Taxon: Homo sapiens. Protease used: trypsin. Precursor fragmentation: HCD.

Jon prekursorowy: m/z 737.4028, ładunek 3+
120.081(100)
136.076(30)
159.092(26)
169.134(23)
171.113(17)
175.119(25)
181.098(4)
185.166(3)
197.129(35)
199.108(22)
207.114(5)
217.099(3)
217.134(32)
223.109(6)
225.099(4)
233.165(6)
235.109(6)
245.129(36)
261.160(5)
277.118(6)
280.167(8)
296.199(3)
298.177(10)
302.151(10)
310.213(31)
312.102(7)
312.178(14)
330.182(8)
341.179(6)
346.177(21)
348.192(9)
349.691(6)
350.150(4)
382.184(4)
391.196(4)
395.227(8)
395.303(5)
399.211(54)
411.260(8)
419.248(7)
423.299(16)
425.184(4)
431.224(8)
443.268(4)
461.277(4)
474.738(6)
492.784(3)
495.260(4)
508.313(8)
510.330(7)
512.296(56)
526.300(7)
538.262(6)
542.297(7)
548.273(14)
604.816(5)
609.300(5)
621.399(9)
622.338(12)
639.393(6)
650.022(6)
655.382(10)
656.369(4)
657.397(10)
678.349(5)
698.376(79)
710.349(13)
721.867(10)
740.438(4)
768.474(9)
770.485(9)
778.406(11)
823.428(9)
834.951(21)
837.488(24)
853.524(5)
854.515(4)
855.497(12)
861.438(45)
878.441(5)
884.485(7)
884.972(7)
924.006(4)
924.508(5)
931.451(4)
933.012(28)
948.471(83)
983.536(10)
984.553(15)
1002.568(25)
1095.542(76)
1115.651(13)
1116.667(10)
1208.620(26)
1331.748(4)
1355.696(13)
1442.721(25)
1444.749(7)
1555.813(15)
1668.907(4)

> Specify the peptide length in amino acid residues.
It contains 18 residues.

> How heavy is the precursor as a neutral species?
From (m/z − 1.00728) × 3 we get 2209.187 Da.

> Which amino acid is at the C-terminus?
Arginine, R.

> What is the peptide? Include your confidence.
- FPTPVILSFLFSYWLSHR (prob. 0.99)

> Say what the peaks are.
120.081  imm F
948.471  y7
698.376  y5
1095.542  y8
512.296  y4
399.211  y3
861.438  y6
245.129  b2
197.129  PV internal
217.134  a2
310.213  PVI internal
136.076  imm Y
933.012  y15 2+
159.092  imm W
1208.620  y9
1002.568  b9
1442.721  y11
175.119  y1
837.488  b8-H2O
169.134  PV-CO internal
199.108  PT internal
834.951  y13 2+
346.177  b3
171.113  PT-CO internal
423.299  PVIL internal
1555.813  y12
984.553  b9-H2O
548.273  y8 2+
312.178  y2
1115.651  b10
1355.696  y10
855.497  b8
778.406  y12 2+
655.382  b6
721.867  y11 2+
298.177  TPV internal
657.397  PVILSF internal
983.536  y16 2+
621.399  PTPVIL internal
348.192  LSF internal
768.474  b7
330.182  LSF-H2O internal
280.167  TPV-H2O internal
508.313  PTPVI internal
431.224  y6 2+
395.227  PTPV internal
411.260  TPVI internal
884.485  y14 2+
542.297  b5
510.330  PVILS internal
235.109  SF internal
474.738  y7 2+
349.691  y5 2+
341.179  y5-NH3 2+
233.165  FL-CO internal
261.160  FL internal
604.816  y9 2+
207.114  SF-CO internal
678.349  y10 2+
924.508  y15-H2O 2+ M+1
181.098  PT-H2O internal
1668.907  y13
461.277  ILSF internal
382.184  y3-NH3
1331.748  b12-H2O
350.150  YW internal
931.451  y7-NH3
225.099  SH internal
924.006  y15-H2O 2+
495.260  SFLF internal
217.099  SF-H2O internal

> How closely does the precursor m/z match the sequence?
Theory gives m/z 737.3981; the error is then +6.4 ppm.